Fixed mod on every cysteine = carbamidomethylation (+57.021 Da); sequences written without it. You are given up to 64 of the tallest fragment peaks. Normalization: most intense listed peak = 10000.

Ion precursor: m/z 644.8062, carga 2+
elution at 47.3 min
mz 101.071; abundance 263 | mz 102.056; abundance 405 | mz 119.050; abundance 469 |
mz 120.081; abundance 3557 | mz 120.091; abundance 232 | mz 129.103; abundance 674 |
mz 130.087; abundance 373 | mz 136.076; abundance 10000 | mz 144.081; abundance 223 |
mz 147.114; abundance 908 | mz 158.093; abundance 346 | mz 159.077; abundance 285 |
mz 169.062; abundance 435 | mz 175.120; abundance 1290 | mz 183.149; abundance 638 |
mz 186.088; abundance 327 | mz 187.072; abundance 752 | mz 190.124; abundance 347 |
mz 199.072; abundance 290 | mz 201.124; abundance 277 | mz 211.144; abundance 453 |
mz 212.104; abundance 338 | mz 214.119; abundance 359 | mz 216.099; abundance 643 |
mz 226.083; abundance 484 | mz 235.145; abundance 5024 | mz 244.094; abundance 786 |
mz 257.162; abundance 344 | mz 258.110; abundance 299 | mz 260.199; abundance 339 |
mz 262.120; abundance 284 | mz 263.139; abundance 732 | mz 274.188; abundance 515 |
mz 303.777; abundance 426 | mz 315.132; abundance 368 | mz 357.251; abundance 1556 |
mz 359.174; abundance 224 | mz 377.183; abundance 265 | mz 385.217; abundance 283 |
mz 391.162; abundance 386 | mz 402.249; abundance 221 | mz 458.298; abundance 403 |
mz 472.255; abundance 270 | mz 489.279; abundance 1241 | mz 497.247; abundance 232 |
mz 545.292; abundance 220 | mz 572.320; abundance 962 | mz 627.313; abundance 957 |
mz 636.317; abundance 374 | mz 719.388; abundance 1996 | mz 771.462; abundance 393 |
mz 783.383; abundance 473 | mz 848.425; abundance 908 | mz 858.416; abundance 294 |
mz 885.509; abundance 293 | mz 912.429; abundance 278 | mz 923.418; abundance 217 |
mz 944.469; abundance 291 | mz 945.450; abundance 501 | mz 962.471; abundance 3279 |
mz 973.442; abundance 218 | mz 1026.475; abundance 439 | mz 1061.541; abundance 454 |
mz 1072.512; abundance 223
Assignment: YVNEFM(ox)SQVR (99%)
Mods: oxidation on M6
Calculated mass: 1287.5918 Da
Intensity explained: 72%
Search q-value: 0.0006
Precursor neutral mass: 1287.598 Da
Stretches of unproven order: Y1-V2
Assignments:
ion	m/z
imm Y	136.076
a2	235.145
imm F	120.081
y8-CH4SO	962.471
y6-CH4SO	719.388
y1	175.120
y4	489.279
y5-CH4SO	572.320
y7-CH4SO	848.425
int(NE)	244.094
b2	263.139
int(SQ)	216.099
y2	274.188
int(NE-H2O)	226.083
y6	783.383
y9-CH4SO	1061.541
y8	1026.475
imm E	102.056
int(NEF)	391.162
y5	636.317
int(VN)	214.119
y1-NH3	158.093
y2-NH3	257.162
y3-NH3	385.217
y7	912.429
y4-NH3	472.255
b3	377.183
imm Q	101.071
b3-H2O	359.174
y3	402.249

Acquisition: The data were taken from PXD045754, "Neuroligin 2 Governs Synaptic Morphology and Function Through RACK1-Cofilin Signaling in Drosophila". Derived from Drosophila melanogaster. enzyme=trypsin. How were the spectra acquired? On Q Exactive, using HCD.